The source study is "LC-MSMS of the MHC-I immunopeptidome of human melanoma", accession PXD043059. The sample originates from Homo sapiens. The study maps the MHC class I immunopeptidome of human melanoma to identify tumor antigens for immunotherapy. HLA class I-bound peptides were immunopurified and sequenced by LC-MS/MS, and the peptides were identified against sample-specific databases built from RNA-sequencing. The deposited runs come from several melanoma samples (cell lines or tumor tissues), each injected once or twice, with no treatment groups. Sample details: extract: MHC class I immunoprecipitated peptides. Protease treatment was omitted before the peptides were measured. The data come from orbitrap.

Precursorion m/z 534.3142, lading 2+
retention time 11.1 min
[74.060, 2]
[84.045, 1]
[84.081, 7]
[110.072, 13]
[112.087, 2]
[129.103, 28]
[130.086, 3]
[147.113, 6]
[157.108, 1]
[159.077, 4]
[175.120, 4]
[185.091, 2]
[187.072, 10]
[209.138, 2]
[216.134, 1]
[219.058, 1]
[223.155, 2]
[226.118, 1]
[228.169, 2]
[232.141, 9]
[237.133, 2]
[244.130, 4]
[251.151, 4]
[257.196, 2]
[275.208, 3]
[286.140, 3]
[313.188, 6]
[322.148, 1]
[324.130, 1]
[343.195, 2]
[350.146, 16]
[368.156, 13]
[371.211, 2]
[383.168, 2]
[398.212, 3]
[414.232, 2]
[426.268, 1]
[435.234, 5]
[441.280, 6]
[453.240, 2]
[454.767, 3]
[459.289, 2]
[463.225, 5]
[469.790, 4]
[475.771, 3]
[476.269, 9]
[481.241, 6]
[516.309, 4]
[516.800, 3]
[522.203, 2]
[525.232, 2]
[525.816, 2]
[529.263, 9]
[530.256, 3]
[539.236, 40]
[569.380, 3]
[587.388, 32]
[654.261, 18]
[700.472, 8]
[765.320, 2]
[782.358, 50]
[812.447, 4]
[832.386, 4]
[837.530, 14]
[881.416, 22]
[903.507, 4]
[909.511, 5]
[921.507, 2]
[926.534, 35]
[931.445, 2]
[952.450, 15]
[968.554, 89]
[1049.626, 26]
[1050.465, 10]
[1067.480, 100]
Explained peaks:
* 147.113 = y1
* 275.208 = y2
* 587.388 = y5
* 700.472 = y6
* 837.530 = y7
* 469.790 = y8++
* 368.156 = b3
* 481.241 = b4
* 129.103 = y1-H2O
* 130.086 = y1-NH3
* 257.196 = y2-H2O
* 569.380 = y5-H2O
* 350.146 = b3-H2O
* 903.507 = b8-H2O
* 74.060 = imm T
* 84.045 = imm E-H2O
* 84.081 = imm K-NH3
* 110.072 = imm H
Possible peptides:
1. ETHLPSKKK [99%]
Molecular formula: C47H82N14O14
Calculated mass: 1066.6135 Da
Precursor error: +0.3 ppm
Explained intensity: 23%
Bonds covered: 6 of 8
Protein's organism: Homo sapiens
Observed mass: 1066.614 Da